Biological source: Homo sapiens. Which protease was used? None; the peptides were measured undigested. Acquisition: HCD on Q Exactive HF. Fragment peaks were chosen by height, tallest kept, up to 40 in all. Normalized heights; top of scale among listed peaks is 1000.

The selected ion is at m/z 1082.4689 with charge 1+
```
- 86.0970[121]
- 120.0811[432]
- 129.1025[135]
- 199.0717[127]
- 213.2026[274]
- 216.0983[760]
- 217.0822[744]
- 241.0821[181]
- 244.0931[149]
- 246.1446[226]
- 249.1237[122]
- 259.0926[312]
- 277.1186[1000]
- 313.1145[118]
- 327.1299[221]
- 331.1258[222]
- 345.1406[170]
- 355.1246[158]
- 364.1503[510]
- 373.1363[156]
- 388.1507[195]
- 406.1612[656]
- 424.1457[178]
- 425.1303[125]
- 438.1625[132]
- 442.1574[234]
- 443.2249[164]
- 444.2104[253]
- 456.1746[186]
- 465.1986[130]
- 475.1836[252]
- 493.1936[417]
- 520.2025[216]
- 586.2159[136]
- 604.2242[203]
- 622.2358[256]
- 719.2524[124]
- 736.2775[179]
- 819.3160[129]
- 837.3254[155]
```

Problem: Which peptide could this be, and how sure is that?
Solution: {"SEFEENTNL": "confident, 99%"}

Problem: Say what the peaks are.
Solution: y2 (246.1446); b2 (217.0822); b3 (364.1503); b4 (493.1936); b5 (622.2358); b6 (736.2775); b7 (837.3254); y4-H2O (443.2249); y4-NH3 (444.2104); b4-H2O (475.1836); b5-H2O (604.2242); b6-NH3 (719.2524); b7-H2O (819.3160); a4 (465.1986); int(ENT-H2O) (327.1299); int(ENT) (345.1406); int(EEN-H2O) (355.1246); int(EEN) (373.1363); int(EFE-H2O) (388.1507); int(EFE) (406.1612); int(FEEN) (520.2025); Imm-L/I (86.0970); Imm-F (120.0811)